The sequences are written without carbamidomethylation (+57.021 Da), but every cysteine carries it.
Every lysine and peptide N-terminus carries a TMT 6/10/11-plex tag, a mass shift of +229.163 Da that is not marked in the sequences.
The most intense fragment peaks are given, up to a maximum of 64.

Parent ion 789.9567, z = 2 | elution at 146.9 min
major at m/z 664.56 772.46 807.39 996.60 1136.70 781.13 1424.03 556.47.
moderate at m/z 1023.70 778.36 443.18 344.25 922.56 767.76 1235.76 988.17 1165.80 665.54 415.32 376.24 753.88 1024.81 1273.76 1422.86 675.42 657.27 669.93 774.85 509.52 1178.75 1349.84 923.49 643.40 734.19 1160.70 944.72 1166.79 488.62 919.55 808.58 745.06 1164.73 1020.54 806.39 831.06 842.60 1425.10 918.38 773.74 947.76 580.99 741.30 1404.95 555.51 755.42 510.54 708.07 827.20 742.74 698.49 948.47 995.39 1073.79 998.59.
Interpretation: NVITDFTASLLR
Match confidence: 0.99
Mods: only the fixed ones | Monoisotopic mass: 1577.8980 Da | Mass error: +0.5 ppm | Explained intensity: 46% | Cleavages seen: 9 of 11 | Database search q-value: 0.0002 | Stretches of unproven order: A8-S9
Identified fragments: b(5) = 772.46; y(7) = 807.39; y(10) = 1136.70; prec-H2O^2+ = 781.13; b(3) = 556.47; y(9) = 1023.70; b(1) = 344.25; y(8) = 922.56; y(11) = 1235.76; a(2) = 415.32; y(9) isotope = 1024.81; b(10)-H2O = 1273.76; b(9) = 1178.75; y(8) isotope = 923.49; y(6)-NH3 = 643.40; b(9)-H2O = 1160.70; b(6) = 919.55; y(7) isotope = 808.58; b(7) = 1020.54; b(11) = 1404.95; b(5)-NH3 = 755.42

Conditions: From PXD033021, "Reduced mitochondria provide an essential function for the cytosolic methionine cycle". Taxon: Paratrimastix pyriformis. The sample: material: cells; tmt channels: differential centrifugation subcellular fractions (LOPIT). Enzymatic digestion was performed using trypsin. Recorded with CID fragmentation (instrument: Orbitrap Fusion). Fragment tolerance: 0.5 m/z.